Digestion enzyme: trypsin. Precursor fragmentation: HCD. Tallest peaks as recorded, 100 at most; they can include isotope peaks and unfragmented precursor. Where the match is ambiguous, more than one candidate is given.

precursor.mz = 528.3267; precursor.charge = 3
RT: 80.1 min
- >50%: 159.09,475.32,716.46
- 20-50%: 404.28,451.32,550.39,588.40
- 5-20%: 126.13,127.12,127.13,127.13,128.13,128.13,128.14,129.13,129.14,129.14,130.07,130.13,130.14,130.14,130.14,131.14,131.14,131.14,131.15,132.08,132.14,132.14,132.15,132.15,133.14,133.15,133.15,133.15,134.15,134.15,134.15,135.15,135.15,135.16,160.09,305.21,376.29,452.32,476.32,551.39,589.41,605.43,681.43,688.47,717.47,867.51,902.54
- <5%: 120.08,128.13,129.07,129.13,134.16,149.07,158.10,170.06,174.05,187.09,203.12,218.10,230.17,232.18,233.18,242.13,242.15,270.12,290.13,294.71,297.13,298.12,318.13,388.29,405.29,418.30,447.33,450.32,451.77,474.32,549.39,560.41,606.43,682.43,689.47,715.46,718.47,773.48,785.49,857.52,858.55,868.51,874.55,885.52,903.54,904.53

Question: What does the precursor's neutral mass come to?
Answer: Taking the proton mass 1.00728 off the m/z and then multiplying by 3 gives 1581.958 Da.

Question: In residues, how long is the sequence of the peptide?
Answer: A total of 8 residues.

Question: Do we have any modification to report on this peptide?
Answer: Yes. Reportable: a TMTpro tag on the N-terminus and a TMTpro tag on K8.

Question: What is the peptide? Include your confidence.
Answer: [+304.2071]-VALQWMVK[+304.2071]
Match confidence: firm
Other candidates: -

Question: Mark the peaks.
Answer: reporter ion = 126.13, reporter ion = 127.12, reporter ion = 127.13, reporter ion = 127.13, reporter ion = 128.13, reporter ion = 128.13, reporter ion = 128.13, reporter ion = 128.14, reporter ion = 129.13, reporter ion = 129.13, reporter ion = 129.14, reporter ion = 129.14, reporter ion = 130.13, reporter ion = 130.14, reporter ion = 130.14, reporter ion = 130.14, reporter ion = 131.14, reporter ion = 131.14, reporter ion = 131.14, reporter ion = 131.15, reporter ion = 132.14, reporter ion = 132.14, reporter ion = 132.15, reporter ion = 132.15, reporter ion = 133.14, reporter ion = 133.15, reporter ion = 133.15, reporter ion = 133.15, reporter ion = 134.15, reporter ion = 134.15, reporter ion = 134.15, reporter ion = 134.16, reporter ion = 135.15, reporter ion = 135.15, reporter ion = 135.16, imm(W) = 159.09, imm(W) M+1 = 160.09, int(LQ) = 242.15, int(WM-CO) = 290.13, whole tag = 305.21, int(WM) = 318.13, a1 = 376.29, b1 = 404.28, b1 M+1 = 405.29, a2 = 447.33, y1 = 451.32, y1 M+1 = 452.32, b2 = 475.32, b2 M+1 = 476.32, y2 = 550.39, y2 M+1 = 551.39, a3 = 560.41, b3 = 588.40, b3 M+1 = 589.41, y3 = 681.43, y3 M+1 = 682.43, a4 = 688.47, a4 M+1 = 689.47, b4 = 716.46, b4 M+1 = 717.47, b4 M+2 = 718.47, y4 = 867.51, y4 M+1 = 868.51, a5 = 874.55, b5-NH3 = 885.52, b5 = 902.54, b5 M+1 = 903.54

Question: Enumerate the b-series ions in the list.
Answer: b1, b2, b3, b4 and b5.

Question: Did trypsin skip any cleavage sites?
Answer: Zero.